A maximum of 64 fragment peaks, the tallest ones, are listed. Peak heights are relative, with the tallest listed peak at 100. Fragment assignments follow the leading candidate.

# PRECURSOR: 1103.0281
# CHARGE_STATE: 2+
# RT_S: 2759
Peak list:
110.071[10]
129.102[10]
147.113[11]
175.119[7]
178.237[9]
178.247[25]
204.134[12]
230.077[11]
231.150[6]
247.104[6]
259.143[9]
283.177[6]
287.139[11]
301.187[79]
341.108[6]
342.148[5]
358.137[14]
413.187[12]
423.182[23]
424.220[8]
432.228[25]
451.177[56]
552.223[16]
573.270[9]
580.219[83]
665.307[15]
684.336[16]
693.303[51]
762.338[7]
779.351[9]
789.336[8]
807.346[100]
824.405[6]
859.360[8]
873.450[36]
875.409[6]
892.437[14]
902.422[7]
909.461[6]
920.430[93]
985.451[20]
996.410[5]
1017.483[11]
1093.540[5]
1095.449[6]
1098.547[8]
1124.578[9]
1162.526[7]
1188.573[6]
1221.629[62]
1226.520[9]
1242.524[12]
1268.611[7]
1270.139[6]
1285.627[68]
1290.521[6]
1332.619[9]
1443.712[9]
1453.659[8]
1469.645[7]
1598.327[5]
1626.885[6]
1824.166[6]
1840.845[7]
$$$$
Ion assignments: 147.113 -> y1+ +K; 204.134 -> y2+ +G; 301.187 -> y3+ +P; 432.228 -> y4+ +M; 873.450 -> y9+; 1188.573 -> y12+ +PM(ox)A; 1285.627 -> y13+ +P; 451.177 -> b4+; 580.219 -> b5+ +E; 693.303 -> b6+ +I; 807.346 -> b7+ +N; 920.430 -> b8+ +L; 1017.483 -> b9+ +P; 1332.619 -> b12+ +PM(ox)A; 129.102 -> y1-H2O+; 283.177 -> y3-H2O+; 1124.578 -> y12-CH4SO+; 1221.629 -> y13-CH4SO+; 1268.611 -> y13-NH3+; 789.336 -> b7-H2O+; 902.422 -> b8-H2O+; 1469.645 -> b14-NH3+; 423.182 -> a4+; 552.223 -> a5+; 665.307 -> a6+; 779.351 -> a7+; 892.437 -> a8+; 342.148 -> PPM(ox) internal; 413.187 -> PPM(ox)A internal; 573.270 -> PGSSIM internal; 110.071 -> Imm-H
Sequences that fit: {"C(pyrocam)GLHEINLPPM(ox)APGSSIMPGK": "70%"}

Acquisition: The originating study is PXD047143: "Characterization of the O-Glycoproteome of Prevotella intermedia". Species of origin: Prevotella intermedia ATCC 25611 = DSM 20706. Sample conditions: strain: ATCC 25611. Protease: trypsin. Precursors were fragmented using HCD; instrument: Orbitrap Fusion Lumos.